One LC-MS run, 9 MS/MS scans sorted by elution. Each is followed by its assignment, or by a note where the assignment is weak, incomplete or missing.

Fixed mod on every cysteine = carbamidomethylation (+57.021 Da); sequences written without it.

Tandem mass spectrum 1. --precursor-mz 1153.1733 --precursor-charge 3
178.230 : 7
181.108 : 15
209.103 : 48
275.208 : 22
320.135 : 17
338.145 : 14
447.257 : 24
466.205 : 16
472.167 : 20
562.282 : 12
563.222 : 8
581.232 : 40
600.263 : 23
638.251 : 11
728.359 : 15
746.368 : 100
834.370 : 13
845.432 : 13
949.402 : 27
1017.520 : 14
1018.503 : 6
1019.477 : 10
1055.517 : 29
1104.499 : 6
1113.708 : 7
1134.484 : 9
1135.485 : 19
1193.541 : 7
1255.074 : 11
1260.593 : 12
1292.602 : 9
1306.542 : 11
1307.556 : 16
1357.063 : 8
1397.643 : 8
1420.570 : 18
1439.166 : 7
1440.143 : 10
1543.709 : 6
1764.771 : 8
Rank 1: HAEQN(+0.98)GPVDGQGDNPGSQAAEHGADTAVPSDGDKK, probability 0.99
What each peak is:
178.230 : 7 [?]
181.108 : 15 [a_2]
209.103 : 48 [b_2]
275.208 : 22 [y_2]
320.135 : 17 [b_3-18]
338.145 : 14 [b_3]
447.257 : 24 [y_4]
466.205 : 16 [b_4]
472.167 : 20 [int PSDGD]
562.282 : 12 [y_5]
563.222 : 8 [b_5-18]
581.232 : 40 [b_5]
600.263 : 23 [int PSDGDK]
638.251 : 11 [b_6]
728.359 : 15 [y_7-18]
746.368 : 100 [y_7]
834.370 : 13 [b_8]
845.432 : 13 [y_8]
949.402 : 27 [b_9]
1017.520 : 14 [y_10]
1018.503 : 6 [?]
1019.477 : 10 [y_21^2+]
1055.517 : 29 [?]
1104.499 : 6 [?]
1113.708 : 7 [?]
1134.484 : 9 [b_11]
1135.485 : 19 [?]
1193.541 : 7 [?]
1255.074 : 11 [y_26^2+]
1260.593 : 12 [y_13]
1292.602 : 9 [?]
1306.542 : 11 [b_13]
1307.556 : 16 [b_13 M+1]
1357.063 : 8 [?]
1397.643 : 8 [?]
1420.570 : 18 [b_14]
1439.166 : 7 [y_30^2+]
1440.143 : 10 [?]
1543.709 : 6 [?]
1764.771 : 8 [?]

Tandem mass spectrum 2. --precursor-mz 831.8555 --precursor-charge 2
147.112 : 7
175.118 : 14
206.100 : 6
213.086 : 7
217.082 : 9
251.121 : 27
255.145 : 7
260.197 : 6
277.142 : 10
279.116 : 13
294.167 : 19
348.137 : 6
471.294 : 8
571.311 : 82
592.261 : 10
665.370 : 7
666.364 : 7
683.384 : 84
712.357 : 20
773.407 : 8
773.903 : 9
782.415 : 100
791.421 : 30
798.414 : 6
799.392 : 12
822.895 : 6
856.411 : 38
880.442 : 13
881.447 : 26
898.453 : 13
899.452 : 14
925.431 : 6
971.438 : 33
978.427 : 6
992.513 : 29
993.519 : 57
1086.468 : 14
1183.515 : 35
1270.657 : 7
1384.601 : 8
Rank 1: MFSNPDN(+0.98)GSPAMTHR, probability 0.99
What each peak is:
147.112 : 7 [?]
175.118 : 14 [y_1]
206.100 : 6 [?]
213.086 : 7 [?]
217.082 : 9 [?]
251.121 : 27 [a_2]
255.145 : 7 [?]
260.197 : 6 [?]
277.142 : 10 [?]
279.116 : 13 [b_2]
294.167 : 19 [y_2-18]
348.137 : 6 [b_3-18]
471.294 : 8 [?]
571.311 : 82 [?]
592.261 : 10 [y_11^2+]
665.370 : 7 [?]
666.364 : 7 [?]
683.384 : 84 [?]
712.357 : 20 [y_6]
773.407 : 8 [?]
773.903 : 9 [?]
782.415 : 100 [?]
791.421 : 30 [?]
798.414 : 6 [?]
799.392 : 12 [y_7]
822.895 : 6 [?]
856.411 : 38 [y_8]
880.442 : 13 [?]
881.447 : 26 [?]
898.453 : 13 [?]
899.452 : 14 [?]
925.431 : 6 [?]
971.438 : 33 [y_9]
978.427 : 6 [?]
992.513 : 29 [?]
993.519 : 57 [?]
1086.468 : 14 [y_10]
1183.515 : 35 [y_11]
1270.657 : 7 [?]
1384.601 : 8 [y_13]

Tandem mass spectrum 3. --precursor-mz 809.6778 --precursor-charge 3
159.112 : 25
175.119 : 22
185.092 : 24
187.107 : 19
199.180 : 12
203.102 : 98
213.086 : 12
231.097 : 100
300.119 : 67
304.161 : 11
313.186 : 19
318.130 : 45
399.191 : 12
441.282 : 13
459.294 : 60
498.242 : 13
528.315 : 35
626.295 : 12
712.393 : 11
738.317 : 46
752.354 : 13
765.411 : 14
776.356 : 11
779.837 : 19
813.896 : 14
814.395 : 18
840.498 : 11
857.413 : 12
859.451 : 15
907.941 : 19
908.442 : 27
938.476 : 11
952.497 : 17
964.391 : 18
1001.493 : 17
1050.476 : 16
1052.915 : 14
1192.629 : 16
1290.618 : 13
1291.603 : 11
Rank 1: TESVTSGPLS(+79.97)PEGS(+79.97)PSKS(+79.97)PSKK, probability 0.30; alternatively TESVTS(+79.97)GPLSPEGS(+79.97)PSKS(+79.97)PSKK, probability 0.25; alternatively TESVT(+79.97)SGPLSPEGS(+79.97)PSKS(+79.97)PSKK, probability 0.10; alternatively TESVTSGPLS(+79.97)PEGS(+79.97)PSKSPS(+79.97)KK, probability 0.05; alternatively something unlisted, probability 0.30
Localization is not certain.
What each peak is for the first candidate:
159.112 : 25 [int SV-28]
175.119 : 22 [?]
185.092 : 24 [int PS]
187.107 : 19 [int SV]
199.180 : 12 [?]
203.102 : 98 [a_2]
213.086 : 12 [b_2-18]
231.097 : 100 [b_2]
300.119 : 67 [b_3-18]
304.161 : 11 [?]
313.186 : 19 [int PSK]
318.130 : 45 [b_3]
399.191 : 12 [b_4-18]
441.282 : 13 [y_4-18]
459.294 : 60 [y_4]
498.242 : 13 [?]
528.315 : 35 [y_5-98]
626.295 : 12 [y_5]
712.393 : 11 [?]
738.317 : 46 [?]
752.354 : 13 [?]
765.411 : 14 [?]
776.356 : 11 [?]
779.837 : 19 [?]
813.896 : 14 [?]
814.395 : 18 [?]
840.498 : 11 [y_8-98]
857.413 : 12 [?]
859.451 : 15 [?]
907.941 : 19 [?]
908.442 : 27 [?]
938.476 : 11 [y_8]
952.497 : 17 [?]
964.391 : 18 [?]
1001.493 : 17 [?]
1050.476 : 16 [?]
1052.915 : 14 [?]
1192.629 : 16 [?]
1290.618 : 13 [y_12-98]
1291.603 : 11 [?]

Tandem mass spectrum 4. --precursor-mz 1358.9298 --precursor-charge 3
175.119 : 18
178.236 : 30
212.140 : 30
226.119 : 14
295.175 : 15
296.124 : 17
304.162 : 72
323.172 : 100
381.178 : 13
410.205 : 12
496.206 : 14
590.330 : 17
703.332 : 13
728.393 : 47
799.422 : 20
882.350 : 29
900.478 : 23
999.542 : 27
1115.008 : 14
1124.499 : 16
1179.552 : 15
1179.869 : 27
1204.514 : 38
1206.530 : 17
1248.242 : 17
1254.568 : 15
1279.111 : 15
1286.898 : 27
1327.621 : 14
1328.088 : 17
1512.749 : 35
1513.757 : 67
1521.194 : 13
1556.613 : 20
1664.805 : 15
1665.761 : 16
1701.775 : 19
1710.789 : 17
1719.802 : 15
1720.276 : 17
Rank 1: ES(+79.97)PPQPPADDGAEEPGSETSDAKSTPTAEDVTAPLVDER isolated at M+2, probability 0.25; alternatively ESPPQPPADDGAEEPGSETSDAKST(+79.97)PTAEDVTAPLVDER isolated at M+2, probability 0.15; alternatively ESPPQPPADDGAEEPGSETSDAKS(+79.97)TPTAEDVTAPLVDER isolated at M+2, probability 0.05; alternatively ESPPQPPADDGAEEPGSETS(+79.97)DAKSTPTAEDVTAPLVDER isolated at M+2, probability 0.05; alternatively something unlisted, probability 0.50
Localization is not certain.
What each peak is for the first candidate:
175.119 : 18 [y_1]
178.236 : 30 [?]
212.140 : 30 [?]
226.119 : 14 [?]
295.175 : 15 [?]
296.124 : 17 [b_3-98]
304.162 : 72 [y_2]
323.172 : 100 [int PPQ]
381.178 : 13 [int PPAD]
410.205 : 12 [?]
496.206 : 14 [int PPADD]
590.330 : 17 [?]
703.332 : 13 [?]
728.393 : 47 [y_6]
799.422 : 20 [y_7]
882.350 : 29 [?]
900.478 : 23 [y_8]
999.542 : 27 [y_9]
1115.008 : 14 [?]
1124.499 : 16 [?]
1179.552 : 15 [?]
1179.869 : 27 [?]
1204.514 : 38 [?]
1206.530 : 17 [?]
1248.242 : 17 [?]
1254.568 : 15 [?]
1279.111 : 15 [?]
1286.898 : 27 [?]
1327.621 : 14 [?]
1328.088 : 17 [?]
1512.749 : 35 [y_14]
1513.757 : 67 [y_14 M+1]
1521.194 : 13 [?]
1556.613 : 20 [?]
1664.805 : 15 [?]
1665.761 : 16 [?]
1701.775 : 19 [?]
1710.789 : 17 [?]
1719.802 : 15 [?]
1720.276 : 17 [?]

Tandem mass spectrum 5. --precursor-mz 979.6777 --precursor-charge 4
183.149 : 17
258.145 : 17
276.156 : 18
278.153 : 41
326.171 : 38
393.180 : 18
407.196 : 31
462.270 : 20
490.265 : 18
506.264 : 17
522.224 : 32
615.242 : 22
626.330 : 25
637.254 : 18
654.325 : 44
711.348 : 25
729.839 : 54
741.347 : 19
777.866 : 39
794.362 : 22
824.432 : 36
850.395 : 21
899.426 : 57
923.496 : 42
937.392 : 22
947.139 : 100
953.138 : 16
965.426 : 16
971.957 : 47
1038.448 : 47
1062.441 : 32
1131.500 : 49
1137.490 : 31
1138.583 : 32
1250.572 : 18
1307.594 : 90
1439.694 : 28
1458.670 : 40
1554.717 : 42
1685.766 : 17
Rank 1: EPAPLNGS(+79.97)AAELPATKEENQTGPTTTPS(+79.97)DTQDLDMK isolated at M+1, probability 0.20; alternatively EPAPLNGSAAELPATKEENQTGPTTT(+79.97)PS(+79.97)DTQDLDMK isolated at M+1, probability 0.15; alternatively EPAPLNGSAAELPATKEENQTGPT(+79.97)TTPS(+79.97)DTQDLDMK isolated at M+1, probability 0.05; alternatively something unlisted, probability 0.60
Localization is not certain.
What each peak is for the first candidate:
183.149 : 17 [?]
258.145 : 17 [?]
276.156 : 18 [?]
278.153 : 41 [y_2]
326.171 : 38 [?]
393.180 : 18 [y_3]
407.196 : 31 [?]
462.270 : 20 [?]
490.265 : 18 [b_5-18]
506.264 : 17 [y_4]
522.224 : 32 [?]
615.242 : 22 [y_10^2+]
626.330 : 25 [?]
637.254 : 18 [?]
654.325 : 44 [?]
711.348 : 25 [?]
729.839 : 54 [?]
741.347 : 19 [?]
777.866 : 39 [?]
794.362 : 22 [?]
824.432 : 36 [?]
850.395 : 21 [y_7]
899.426 : 57 [?]
923.496 : 42 [?]
937.392 : 22 [?]
947.139 : 100 [?]
953.138 : 16 [?]
965.426 : 16 [y_8]
971.957 : 47 [?]
1038.448 : 47 [?]
1062.441 : 32 [?]
1131.500 : 49 [y_10-98]
1137.490 : 31 [?]
1138.583 : 32 [?]
1250.572 : 18 [?]
1307.594 : 90 [?]
1439.694 : 28 [?]
1458.670 : 40 [?]
1554.717 : 42 [?]
1685.766 : 17 [?]

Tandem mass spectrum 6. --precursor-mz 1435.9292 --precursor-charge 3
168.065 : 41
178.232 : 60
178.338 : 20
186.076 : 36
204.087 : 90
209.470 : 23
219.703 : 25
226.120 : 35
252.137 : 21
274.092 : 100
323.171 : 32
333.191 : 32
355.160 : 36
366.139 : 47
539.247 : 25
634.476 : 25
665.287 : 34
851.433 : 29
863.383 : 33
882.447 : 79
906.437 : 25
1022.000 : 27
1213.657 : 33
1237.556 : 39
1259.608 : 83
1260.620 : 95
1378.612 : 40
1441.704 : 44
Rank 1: YGTELNQGDMKPPS(+79.97)YDS(+79.97)DEGNETEVQPQQNSQLMWK isolated at M+2, probability 0.15; alternatively YGTELNQGDMKPPSYDS(+79.97)DEGNET(+79.97)EVQPQQNSQLMWK isolated at M+2, probability 0.10; alternatively YGTELNQGDMKPPS(+79.97)YDSDEGNET(+79.97)EVQPQQNSQLMWK isolated at M+2, probability 0.10; alternatively YGTELNQGDMKPPS(+79.97)Y(+79.97)DSDEGNETEVQPQQNSQLMWK isolated at M+2, probability 0.05; alternatively something unlisted, probability 0.60
Localization is not certain.
What each peak is for the first candidate:
168.065 : 41 [?]
178.232 : 60 [?]
178.338 : 20 [?]
186.076 : 36 [?]
204.087 : 90 [?]
209.470 : 23 [?]
219.703 : 25 [?]
226.120 : 35 [?]
252.137 : 21 [?]
274.092 : 100 [?]
323.171 : 32 [?]
333.191 : 32 [y_2]
355.160 : 36 [?]
366.139 : 47 [?]
539.247 : 25 [?]
634.476 : 25 [?]
665.287 : 34 [?]
851.433 : 29 [?]
863.383 : 33 [b_8]
882.447 : 79 [?]
906.437 : 25 [y_7]
1022.000 : 27 [?]
1213.657 : 33 [?]
1237.556 : 39 [b_11]
1259.608 : 83 [y_10]
1260.620 : 95 [y_10 M+1]
1378.612 : 40 [?]
1441.704 : 44 [?]

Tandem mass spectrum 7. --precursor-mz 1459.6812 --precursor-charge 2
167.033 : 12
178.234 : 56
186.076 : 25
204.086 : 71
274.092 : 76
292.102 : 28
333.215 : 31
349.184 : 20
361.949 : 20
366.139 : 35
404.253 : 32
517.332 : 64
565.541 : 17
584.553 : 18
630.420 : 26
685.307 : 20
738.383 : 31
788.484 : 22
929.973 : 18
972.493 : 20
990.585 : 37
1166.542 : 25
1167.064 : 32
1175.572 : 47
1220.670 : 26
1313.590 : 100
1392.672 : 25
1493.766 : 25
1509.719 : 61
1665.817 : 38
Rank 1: NSSLS(+79.97)PGLNTSNGDGSETETTSAILASVK isolated at M+1, probability 0.65; alternatively NS(+79.97)SLSPGLNTSN(+0.98)GDGSETETTSAILASVK, probability 0.10; alternatively NSS(+79.97)LSPGLNTSNGDGSETETTSAILASVK isolated at M+1, probability 0.05; alternatively something unlisted, probability 0.20
What each peak is for the first candidate:
167.033 : 12 [?]
178.234 : 56 [?]
186.076 : 25 [?]
204.086 : 71 [?]
274.092 : 76 [?]
292.102 : 28 [?]
333.215 : 31 [y_3]
349.184 : 20 [?]
361.949 : 20 [?]
366.139 : 35 [?]
404.253 : 32 [y_4]
517.332 : 64 [y_5]
565.541 : 17 [?]
584.553 : 18 [?]
630.420 : 26 [y_6]
685.307 : 20 [?]
738.383 : 31 [b_8-98]
788.484 : 22 [y_8]
929.973 : 18 [?]
972.493 : 20 [?]
990.585 : 37 [y_10]
1166.542 : 25 [y_24-17^2+]
1167.064 : 32 [?]
1175.572 : 47 [?]
1220.670 : 26 [y_12]
1313.590 : 100 [?]
1392.672 : 25 [?]
1493.766 : 25 [y_15]
1509.719 : 61 [?]
1665.817 : 38 [y_17]

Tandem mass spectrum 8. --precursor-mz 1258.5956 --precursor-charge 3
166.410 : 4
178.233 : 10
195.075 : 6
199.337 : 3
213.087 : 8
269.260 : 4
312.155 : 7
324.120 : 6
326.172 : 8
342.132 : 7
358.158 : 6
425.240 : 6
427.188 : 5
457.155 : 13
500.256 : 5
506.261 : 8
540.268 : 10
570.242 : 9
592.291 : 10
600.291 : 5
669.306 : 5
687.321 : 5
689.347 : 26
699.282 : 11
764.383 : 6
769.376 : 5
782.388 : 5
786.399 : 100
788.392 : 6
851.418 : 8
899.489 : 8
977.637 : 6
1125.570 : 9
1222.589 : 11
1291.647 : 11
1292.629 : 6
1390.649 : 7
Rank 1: EIDLESIFSLNPDLVPDEDIEPS(+79.97)PELPPPSSSSK isolated at M+1, probability 0.80; alternatively EIDLESIFS(+79.97)LNPDLVPDEDIEPSPELPPPSSSSK isolated at M+1, probability 0.10
Localization is not certain.
What each peak is for the first candidate:
166.410 : 4 [?]
178.233 : 10 [?]
195.075 : 6 [?]
199.337 : 3 [?]
213.087 : 8 [int PD]
269.260 : 4 [?]
312.155 : 7 [int VPD]
324.120 : 6 [int PDE-18]
326.172 : 8 [int PDL]
342.132 : 7 [int PDE]
358.158 : 6 [b_3]
425.240 : 6 [int PDLV]
427.188 : 5 [?]
457.155 : 13 [int PDED]
500.256 : 5 [?]
506.261 : 8 [y_10-17^2+]
540.268 : 10 [?]
570.242 : 9 [int PDEDI]
592.291 : 10 [y_6]
600.291 : 5 [b_5]
669.306 : 5 [b_6-18]
687.321 : 5 [b_6]
689.347 : 26 [y_7]
699.282 : 11 [int PDEDIE]
764.383 : 6 [?]
769.376 : 5 [y_8-17]
782.388 : 5 [b_7-18]
786.399 : 100 [y_8]
788.392 : 6 [?]
851.418 : 8 [?]
899.489 : 8 [y_9]
977.637 : 6 [?]
1125.570 : 9 [y_11]
1222.589 : 11 [?]
1291.647 : 11 [y_13-98]
1292.629 : 6 [?]
1390.649 : 7 [?]

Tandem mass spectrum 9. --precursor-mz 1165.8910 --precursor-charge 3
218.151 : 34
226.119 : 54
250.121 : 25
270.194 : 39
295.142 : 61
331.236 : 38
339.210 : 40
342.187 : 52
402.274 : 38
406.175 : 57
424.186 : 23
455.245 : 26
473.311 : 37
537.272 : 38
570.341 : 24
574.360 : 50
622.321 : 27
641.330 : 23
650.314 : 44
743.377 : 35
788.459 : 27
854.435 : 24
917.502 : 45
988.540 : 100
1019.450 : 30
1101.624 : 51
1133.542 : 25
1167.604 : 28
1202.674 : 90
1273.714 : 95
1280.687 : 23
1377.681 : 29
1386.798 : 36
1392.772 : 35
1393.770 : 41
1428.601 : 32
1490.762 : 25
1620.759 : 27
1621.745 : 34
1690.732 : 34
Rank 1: RLSNVS(+79.97)SSGS(+79.97)INLLES(+79.97)PQLATLAEDVTAALAK, probability 0.15; alternatively RLSNVSSS(+79.97)GS(+79.97)INLLES(+79.97)PQLATLAEDVTAALAK, probability 0.15; alternatively RLSNVSS(+79.97)SGS(+79.97)INLLES(+79.97)PQLATLAEDVTAALAK, probability 0.15; alternatively RLSNVSS(+79.97)S(+79.97)GSINLLES(+79.97)PQLATLAEDVTAALAK, probability 0.10; alternatively something unlisted, probability 0.45
Localization is not certain.
What each peak is for the first candidate:
218.151 : 34 [y_2]
226.119 : 54 [int PQ]
250.121 : 25 [?]
270.194 : 39 [b_2]
295.142 : 61 [?]
331.236 : 38 [y_3]
339.210 : 40 [?]
342.187 : 52 [?]
402.274 : 38 [y_4]
406.175 : 57 [?]
424.186 : 23 [?]
455.245 : 26 [?]
473.311 : 37 [y_5]
537.272 : 38 [?]
570.341 : 24 [b_5]
574.360 : 50 [y_6]
622.321 : 27 [?]
641.330 : 23 [?]
650.314 : 44 [?]
743.377 : 35 [?]
788.459 : 27 [y_8]
854.435 : 24 [?]
917.502 : 45 [y_9]
988.540 : 100 [y_10]
1019.450 : 30 [?]
1101.624 : 51 [y_11]
1133.542 : 25 [?]
1167.604 : 28 [?]
1202.674 : 90 [y_12]
1273.714 : 95 [y_13]
1280.687 : 23 [?]
1377.681 : 29 [?]
1386.798 : 36 [y_14]
1392.772 : 35 [?]
1393.770 : 41 [?]
1428.601 : 32 [?]
1490.762 : 25 [b_14-98]
1620.759 : 27 [?]
1621.745 : 34 [?]
1690.732 : 34 [?]

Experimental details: Species: Mus musculus. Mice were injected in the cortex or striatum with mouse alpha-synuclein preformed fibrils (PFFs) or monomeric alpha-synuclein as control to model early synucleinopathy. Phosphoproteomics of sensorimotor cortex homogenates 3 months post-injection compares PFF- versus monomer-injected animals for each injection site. Sample details: strain: C57; material: sensorimotor cortex homogenate; treatment: alpha-synuclein preformed fibrils; time: 3 months post-injection; extract: phosphopeptide enrichment (PolyMAC). Proteins were cut into peptides with trypsin. Acquisition details: instrument Orbitrap Fusion Lumos, fragmentation HCD.